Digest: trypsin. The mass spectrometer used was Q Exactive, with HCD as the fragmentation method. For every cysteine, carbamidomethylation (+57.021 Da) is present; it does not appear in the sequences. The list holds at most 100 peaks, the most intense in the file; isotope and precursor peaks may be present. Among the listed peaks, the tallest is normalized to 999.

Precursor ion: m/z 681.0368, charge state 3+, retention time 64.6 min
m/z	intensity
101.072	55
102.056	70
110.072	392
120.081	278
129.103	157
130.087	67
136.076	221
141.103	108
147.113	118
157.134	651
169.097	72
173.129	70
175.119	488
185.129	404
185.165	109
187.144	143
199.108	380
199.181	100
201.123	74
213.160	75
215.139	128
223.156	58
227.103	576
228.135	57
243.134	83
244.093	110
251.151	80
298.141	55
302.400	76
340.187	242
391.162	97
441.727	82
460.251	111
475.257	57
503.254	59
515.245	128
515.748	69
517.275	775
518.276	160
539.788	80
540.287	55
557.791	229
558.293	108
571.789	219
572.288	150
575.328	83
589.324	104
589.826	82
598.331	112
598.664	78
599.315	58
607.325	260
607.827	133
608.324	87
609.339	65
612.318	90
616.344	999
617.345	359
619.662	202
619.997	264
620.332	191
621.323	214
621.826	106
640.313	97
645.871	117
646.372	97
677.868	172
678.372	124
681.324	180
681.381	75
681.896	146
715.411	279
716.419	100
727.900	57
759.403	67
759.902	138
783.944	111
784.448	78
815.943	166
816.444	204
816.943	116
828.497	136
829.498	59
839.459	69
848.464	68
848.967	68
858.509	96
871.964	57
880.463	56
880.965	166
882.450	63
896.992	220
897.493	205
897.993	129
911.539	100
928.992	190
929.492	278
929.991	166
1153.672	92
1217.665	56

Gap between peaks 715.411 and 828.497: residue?
The separation is 113.086, consistent with leucine or isoleucine (L/I) at residue mass 113.084.

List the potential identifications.
IAPELYHK(+114.04)M(+15.99)LVVGGIDR
Reliability: 99%
Other possibilities: -

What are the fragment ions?
175.119 y(1), 460.251 y(4), 517.275 y(5), 616.344 y(6), 715.411 y(7), 828.497 y(8), 1217.665 y(10), 609.339 y(10)²⁺, 677.868 y(11)²⁺, 759.403 y(12)²⁺, 815.943 y(13)²⁺, 880.463 y(14)²⁺, 928.992 y(15)²⁺, 619.662 y(15)³⁺, 185.129 b(2), 598.331 y(6)-H2O, 599.315 y(6)-NH3, 911.539 y(9)-CH4SO, 1153.672 y(10)-CH4SO, 645.871 y(11)-CH4SO²⁺, 783.944 y(13)-CH4SO²⁺, 848.464 y(14)-CH4SO²⁺, 896.992 y(15)-CH4SO²⁺, 157.134 a(2), 228.135 internal-GGI, 298.141 internal-APE, 340.187 internal-PEL, 503.254 internal-PELY, 640.313 internal-PELYH, 882.450 internal-PELYHK(+114.04), 102.056 Imm-E, 110.072 Imm-H, 136.076 Imm-Y, 518.276 y(5)+i, 617.345 y(6)+i, 619.997 y(15)³⁺+i, 620.332 y(15)³⁺+2i, 646.372 y(11)-CH4SO²⁺+i, 678.372 y(11)²⁺+i, 716.419 y(7)+i, 784.448 y(13)-CH4SO²⁺+i, 816.444 y(13)²⁺+i, 816.943 y(13)²⁺+2i, 829.498 y(8)+i, 848.967 y(14)-CH4SO²⁺+i, 897.493 y(15)-CH4SO²⁺+i, 897.993 y(15)-CH4SO²⁺+2i, 929.492 y(15)²⁺+i, 929.991 y(15)²⁺+2i